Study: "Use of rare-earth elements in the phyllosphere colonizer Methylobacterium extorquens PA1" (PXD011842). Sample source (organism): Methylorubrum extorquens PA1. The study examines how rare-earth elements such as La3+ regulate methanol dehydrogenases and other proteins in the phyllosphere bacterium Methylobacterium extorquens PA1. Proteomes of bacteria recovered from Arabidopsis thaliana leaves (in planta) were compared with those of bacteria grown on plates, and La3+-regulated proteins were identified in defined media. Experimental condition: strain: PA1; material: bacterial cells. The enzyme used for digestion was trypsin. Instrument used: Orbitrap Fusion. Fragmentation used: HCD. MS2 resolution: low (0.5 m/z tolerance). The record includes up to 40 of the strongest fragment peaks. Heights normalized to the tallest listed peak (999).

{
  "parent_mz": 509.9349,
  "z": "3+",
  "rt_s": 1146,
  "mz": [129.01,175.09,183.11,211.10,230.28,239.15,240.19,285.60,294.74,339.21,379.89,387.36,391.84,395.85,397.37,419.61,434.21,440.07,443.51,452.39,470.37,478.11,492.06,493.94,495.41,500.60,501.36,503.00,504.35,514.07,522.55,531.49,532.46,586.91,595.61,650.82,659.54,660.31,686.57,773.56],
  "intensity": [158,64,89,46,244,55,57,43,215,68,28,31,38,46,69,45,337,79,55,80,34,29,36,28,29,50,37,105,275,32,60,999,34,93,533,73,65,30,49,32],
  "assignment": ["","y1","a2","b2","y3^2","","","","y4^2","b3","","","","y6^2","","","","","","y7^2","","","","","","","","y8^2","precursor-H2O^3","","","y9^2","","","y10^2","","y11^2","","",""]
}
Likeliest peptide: (pyro)-QVQKGTLSDEQRR
Confidence in the match: 0.99
Modifications: cyclisation to pyroglutamate on the N-terminus
Elemental formula: C62H106N22O23
Monoisotopic mass: 1526.7801 Da
Mass error: +1.8 ppm
Intensity explained: 63%
Cleavages seen: 9 of 12
Residues whose order the peaks leave open: Q1-V2, S8-D9, Q11-R12